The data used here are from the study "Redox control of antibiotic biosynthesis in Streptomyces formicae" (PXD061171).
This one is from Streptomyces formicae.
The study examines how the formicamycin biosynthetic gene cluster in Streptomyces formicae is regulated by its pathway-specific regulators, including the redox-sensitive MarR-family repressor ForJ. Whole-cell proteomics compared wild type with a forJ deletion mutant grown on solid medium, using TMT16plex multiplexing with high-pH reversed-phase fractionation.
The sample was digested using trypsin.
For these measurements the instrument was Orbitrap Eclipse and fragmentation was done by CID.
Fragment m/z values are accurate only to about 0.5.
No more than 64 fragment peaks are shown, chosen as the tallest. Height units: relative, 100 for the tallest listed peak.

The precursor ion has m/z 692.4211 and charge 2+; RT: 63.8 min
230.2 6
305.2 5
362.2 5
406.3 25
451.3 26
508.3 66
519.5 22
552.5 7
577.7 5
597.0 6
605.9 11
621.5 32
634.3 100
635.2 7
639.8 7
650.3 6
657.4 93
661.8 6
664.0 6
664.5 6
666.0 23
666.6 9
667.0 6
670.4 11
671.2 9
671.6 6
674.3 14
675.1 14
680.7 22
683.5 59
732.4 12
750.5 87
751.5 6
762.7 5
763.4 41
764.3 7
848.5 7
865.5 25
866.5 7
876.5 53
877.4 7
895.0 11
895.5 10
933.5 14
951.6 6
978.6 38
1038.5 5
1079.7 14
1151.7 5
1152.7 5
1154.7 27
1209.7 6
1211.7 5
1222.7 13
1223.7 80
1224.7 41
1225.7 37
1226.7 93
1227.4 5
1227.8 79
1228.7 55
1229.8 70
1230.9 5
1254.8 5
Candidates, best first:
1) (+304.21)-TLDEIGK(+304.21): near certain
PTMs: a TMTpro tag on the N-terminus and a TMTpro tag on K7
Chemical formula: C49[13C]14H108N10[15N]4O19
Calculated monoisotopic mass: 1382.8266 Da
Intensity explained: 42%
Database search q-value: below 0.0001
Precursor neutral mass: 1382.828 Da
Stretches of unproven order: none
Fragment annotation: y1 at 451.3, y2 at 508.3, y3 at 621.5, y4 at 750.5, y5 at 865.5, y6 at 978.6, b1 at 406.3, b2 at 519.5, b3 at 634.3, b4 at 763.4, b5 at 876.5, b6 at 933.5, y4-H2O at 732.4, precursor-H2O++ at 683.5, b3 iso1 at 635.2, y4 iso1 at 751.5, b4 iso1 at 764.3, y5 iso1 at 866.5, b5 iso1 at 877.4